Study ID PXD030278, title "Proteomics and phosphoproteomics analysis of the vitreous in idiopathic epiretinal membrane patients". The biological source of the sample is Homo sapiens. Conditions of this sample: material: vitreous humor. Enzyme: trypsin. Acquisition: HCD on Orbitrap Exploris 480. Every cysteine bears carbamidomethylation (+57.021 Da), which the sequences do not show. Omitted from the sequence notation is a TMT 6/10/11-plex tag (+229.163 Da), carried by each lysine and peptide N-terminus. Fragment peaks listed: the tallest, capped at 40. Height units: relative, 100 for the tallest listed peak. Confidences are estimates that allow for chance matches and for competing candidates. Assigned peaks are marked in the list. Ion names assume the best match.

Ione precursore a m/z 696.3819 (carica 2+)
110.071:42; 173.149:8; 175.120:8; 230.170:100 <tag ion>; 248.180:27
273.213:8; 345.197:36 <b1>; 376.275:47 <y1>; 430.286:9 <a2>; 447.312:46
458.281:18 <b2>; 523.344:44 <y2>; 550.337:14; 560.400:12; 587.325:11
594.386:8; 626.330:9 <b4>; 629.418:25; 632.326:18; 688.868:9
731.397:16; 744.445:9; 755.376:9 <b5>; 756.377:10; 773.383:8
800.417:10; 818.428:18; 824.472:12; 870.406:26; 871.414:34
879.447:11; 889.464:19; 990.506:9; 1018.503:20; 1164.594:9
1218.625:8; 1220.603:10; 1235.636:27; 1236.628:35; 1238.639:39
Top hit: DLGE[Dehydrated]ENFK 75% / DLGEE[Dehydrated]NFK 15%
The peaks do not settle the modification site.
Source protein: Albumin (ALB, P02768) | Protein positions: 37-44 | Species: Homo sapiens